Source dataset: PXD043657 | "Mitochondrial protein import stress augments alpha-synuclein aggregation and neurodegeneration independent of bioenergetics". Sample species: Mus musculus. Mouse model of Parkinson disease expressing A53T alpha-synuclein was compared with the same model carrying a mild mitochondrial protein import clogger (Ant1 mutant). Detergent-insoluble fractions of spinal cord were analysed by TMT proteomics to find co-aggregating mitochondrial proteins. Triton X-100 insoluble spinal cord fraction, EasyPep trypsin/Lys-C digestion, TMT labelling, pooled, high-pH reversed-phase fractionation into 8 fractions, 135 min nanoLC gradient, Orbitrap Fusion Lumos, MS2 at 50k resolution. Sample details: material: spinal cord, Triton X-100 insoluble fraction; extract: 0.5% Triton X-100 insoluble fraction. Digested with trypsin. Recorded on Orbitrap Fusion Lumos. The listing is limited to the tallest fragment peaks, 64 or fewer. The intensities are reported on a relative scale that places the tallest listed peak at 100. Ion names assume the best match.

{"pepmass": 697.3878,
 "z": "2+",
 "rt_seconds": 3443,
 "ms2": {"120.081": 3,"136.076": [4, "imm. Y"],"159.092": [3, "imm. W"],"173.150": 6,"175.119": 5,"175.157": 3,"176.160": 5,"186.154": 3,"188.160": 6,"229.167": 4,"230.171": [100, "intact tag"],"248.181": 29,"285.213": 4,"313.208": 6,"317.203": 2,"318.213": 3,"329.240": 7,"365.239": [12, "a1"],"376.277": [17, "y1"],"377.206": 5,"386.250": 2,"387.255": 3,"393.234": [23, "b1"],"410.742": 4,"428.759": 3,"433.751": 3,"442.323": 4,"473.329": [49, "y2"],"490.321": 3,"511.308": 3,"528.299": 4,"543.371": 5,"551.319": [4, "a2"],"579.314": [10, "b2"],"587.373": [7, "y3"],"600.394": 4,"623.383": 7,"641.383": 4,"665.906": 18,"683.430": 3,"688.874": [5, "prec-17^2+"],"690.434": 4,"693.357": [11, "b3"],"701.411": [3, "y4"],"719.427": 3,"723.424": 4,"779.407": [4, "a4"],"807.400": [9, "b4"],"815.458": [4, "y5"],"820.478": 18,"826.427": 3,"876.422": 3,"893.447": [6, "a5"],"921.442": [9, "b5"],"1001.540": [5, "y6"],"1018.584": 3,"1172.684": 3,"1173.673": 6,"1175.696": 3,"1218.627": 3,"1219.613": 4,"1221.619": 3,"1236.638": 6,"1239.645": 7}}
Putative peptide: (+229.16)-YWNNNPK(+229.16)
Reliability: confident
Elemental formula: C59[13C]8H98N14[15N]2O16
Matched intensity: 55%
Cleavages seen: 6 of 6
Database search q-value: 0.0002
Organism: Mus musculus
Precursor neutral mass: 1392.761 Da
Residues whose order the peaks leave open: none